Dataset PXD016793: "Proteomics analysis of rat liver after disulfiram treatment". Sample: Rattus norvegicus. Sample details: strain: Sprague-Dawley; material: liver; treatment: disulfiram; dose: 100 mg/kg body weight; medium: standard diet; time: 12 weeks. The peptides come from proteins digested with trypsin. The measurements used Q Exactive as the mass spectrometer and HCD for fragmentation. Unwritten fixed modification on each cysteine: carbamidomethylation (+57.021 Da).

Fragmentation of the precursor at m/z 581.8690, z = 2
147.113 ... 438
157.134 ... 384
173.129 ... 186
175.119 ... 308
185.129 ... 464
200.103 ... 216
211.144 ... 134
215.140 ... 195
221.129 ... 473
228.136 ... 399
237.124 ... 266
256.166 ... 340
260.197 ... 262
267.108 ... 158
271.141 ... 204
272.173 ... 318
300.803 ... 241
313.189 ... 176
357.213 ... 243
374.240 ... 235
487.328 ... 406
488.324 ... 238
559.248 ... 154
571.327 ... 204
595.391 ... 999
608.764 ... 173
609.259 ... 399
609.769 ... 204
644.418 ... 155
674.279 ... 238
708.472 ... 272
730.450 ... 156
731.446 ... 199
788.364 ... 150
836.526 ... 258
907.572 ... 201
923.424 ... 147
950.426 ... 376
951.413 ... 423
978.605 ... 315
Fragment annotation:
a2 157.134
y1 175.119
b2 185.129
b3 256.166
int(AAQ) 271.141
y2 272.173
int(AQL) 313.189
y5 595.391
y6 708.472
y7 836.526
y8 907.572
y9 978.605
Plausible peptides: {"ALAAQLPLIPR": "99%"}
Modified residues: none | Elemental formula: C54H95N15O13 | Monoisotopic mass: 1161.7234 Da | Bonds covered: 7 of 10 | From protein: Oxaloacetate tautomerase Fahd2a, mitochondrial (Fahd2a, B2RYW9) | Neutral mass: 1161.723 Da | Stretches of unproven order: A1-L2, P7-I9